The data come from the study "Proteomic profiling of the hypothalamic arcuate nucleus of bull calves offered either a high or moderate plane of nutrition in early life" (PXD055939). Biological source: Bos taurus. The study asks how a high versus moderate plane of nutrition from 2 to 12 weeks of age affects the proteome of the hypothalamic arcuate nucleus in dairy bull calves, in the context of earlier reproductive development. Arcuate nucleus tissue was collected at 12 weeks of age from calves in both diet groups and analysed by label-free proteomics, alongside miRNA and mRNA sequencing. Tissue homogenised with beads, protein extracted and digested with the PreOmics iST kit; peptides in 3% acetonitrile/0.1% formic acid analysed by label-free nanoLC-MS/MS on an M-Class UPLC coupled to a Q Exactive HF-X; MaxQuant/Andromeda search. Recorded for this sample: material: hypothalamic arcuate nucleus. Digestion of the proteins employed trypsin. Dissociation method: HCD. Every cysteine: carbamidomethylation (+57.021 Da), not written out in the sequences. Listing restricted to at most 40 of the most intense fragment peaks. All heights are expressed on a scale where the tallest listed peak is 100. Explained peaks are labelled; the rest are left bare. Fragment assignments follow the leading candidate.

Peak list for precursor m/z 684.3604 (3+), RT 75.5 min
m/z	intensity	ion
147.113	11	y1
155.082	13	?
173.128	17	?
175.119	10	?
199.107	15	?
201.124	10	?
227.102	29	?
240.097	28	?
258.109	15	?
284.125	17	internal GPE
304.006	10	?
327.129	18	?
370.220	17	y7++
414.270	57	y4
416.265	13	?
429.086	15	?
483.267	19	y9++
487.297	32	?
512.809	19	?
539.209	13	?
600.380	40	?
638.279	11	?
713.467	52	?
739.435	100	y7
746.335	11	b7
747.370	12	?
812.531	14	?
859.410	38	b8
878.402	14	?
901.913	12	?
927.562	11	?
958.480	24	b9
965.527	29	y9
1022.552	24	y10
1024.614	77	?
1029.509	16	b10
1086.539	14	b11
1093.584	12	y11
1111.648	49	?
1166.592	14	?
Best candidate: AVGM(+15.99)HSFLVAGPEPLDPAVK [highly likely]
PTMs: oxidation on M4
Molecular formula: C93H147N23O27S
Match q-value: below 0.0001
From protein: Haloacid dehalogenase-like hydrolase domain-containing protein 3 (HDHD3, Q5E9D6)
Position in protein: 203-222